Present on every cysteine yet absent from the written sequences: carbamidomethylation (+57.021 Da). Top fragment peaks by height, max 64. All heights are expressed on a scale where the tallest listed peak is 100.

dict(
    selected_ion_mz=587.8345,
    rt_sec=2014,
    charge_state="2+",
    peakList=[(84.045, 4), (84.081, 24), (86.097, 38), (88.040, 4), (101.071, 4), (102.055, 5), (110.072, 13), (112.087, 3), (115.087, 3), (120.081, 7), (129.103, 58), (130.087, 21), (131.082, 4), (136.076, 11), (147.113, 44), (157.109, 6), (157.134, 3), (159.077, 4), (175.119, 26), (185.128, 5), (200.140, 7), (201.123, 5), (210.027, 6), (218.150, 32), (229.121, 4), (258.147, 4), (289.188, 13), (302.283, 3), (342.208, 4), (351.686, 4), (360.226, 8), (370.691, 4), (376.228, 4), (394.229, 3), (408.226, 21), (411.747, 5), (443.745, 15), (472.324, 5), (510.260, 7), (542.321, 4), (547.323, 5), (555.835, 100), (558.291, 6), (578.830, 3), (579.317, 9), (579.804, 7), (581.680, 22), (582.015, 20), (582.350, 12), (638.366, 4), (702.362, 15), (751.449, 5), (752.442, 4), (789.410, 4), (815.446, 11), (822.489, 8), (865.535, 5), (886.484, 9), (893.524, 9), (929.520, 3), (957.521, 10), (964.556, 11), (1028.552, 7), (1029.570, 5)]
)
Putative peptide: RM[Oxidation]VEGILAAAK (secure, 99%)
PTMs: oxidation on M2 | Elemental formula: C50H91N15O15S | Monoisotopic mass: 1173.6540 Da | Mass error: +0.4 ppm | Protein: glutamate-1-semialdehyde 2,1-aminomutase (GSA, D7G5Q0) | Protein positions: 387-397 | Protein's organism: Ectocarpus siliculosus | Observed mass: 1173.654 Da
Fragment matches:
555.835 → prec-CH4SO++
129.103 → y1-H2O+
147.113 → y1+
86.097 → imm. L/I
218.150 → y2+
84.081 → imm. K-NH3
408.226 → b7++
130.087 → y1-NH3+
443.745 → b8++
702.362 → b6+
289.188 → y3+
964.556 → b10-CH4SO+
815.446 → b7+
957.521 → b9+
893.524 → b9-CH4SO+
886.484 → b8+
579.317 → prec-NH3++
360.226 → y4+
822.489 → b8-CH4SO+
1028.552 → b10+
200.140 → y2-H2O+
102.055 → imm. E
751.449 → b7-CH4SO+
201.123 → y2-NH3+
351.686 → b6++
84.045 → imm. E-H2O
638.366 → b6-CH4SO+
112.087 → imm. R-NH3
929.520 → a9+
578.830 → prec-H2O++

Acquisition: This sample is of Ectocarpus siliculosus origin. Recorded for this sample: strain: Ec32; material: histones from isolated nuclei; extract: acid-extracted histones, SDS-PAGE gel band, protease digest. The digesting enzyme was trypsin. These are HCD spectra acquired on Q Exactive HF-X.